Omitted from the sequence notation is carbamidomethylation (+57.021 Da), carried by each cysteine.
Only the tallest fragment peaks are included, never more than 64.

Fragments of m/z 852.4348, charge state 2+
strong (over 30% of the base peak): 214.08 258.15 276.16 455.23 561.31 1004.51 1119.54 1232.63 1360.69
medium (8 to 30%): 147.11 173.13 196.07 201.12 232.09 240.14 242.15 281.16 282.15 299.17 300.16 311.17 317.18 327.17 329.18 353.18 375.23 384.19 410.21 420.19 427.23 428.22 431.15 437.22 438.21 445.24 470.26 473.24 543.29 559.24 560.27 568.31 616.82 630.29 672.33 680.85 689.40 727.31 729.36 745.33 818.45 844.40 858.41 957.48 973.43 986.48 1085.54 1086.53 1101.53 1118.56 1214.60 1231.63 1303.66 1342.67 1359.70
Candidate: GSSLGALNGEEKWVEK (firm, 99%)
Elemental formula: C74H118N20O26; Theoretical neutral mass: 1702.8526 Da; Bonds covered: 11 of 15; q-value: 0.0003; From protein: Elongation factor Tu (tuf, Q8R603); Taxon: Fusobacterium nucleatum; Neutral mass: 1702.855 Da; Order not fixed by the main ion series: G1-S3, G5-A6, G9-E10
Peak labels: 147.11 (y(1)+) | 276.16 (y(2)+) | 375.23 (y(3)+) | 561.31 (y(4)+) | 689.40 (y(5)+) | 818.45 (y(6)+) | 1004.51 (y(8)+) | 1118.56 (y(9)+) | 1231.63 (y(10)+) | 1359.70 (y(12)+) | 232.09 (b(3)+) | 473.24 (b(6)+) | 258.15 (y(2)-H2O+) | 1101.53 (y(9)-NH3+) | 1214.60 (y(10)-NH3+) | 1342.67 (y(12)-NH3+) | 214.08 (b(3)-H2O+) | 327.17 (b(4)-H2O+) | 384.19 (b(5)-H2O+) | 455.23 (b(6)-H2O+) | 568.31 (b(7)-H2O+) | 445.24 (a(6)+) | 173.13 (internal SL-CO) | 201.12 (internal SL) | 242.15 (internal LGA) | 299.17 (internal ALN) | 329.18 (internal SLGA)

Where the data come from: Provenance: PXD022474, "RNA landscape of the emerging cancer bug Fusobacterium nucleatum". Derived from Fusobacterium nucleatum subsp. nucleatum ATCC 23726. Recorded for this sample: strain: ATCC 23726. Proteolysis was carried out with trypsin. MS/MS on Orbitrap Fusion, fragmentation by HCD.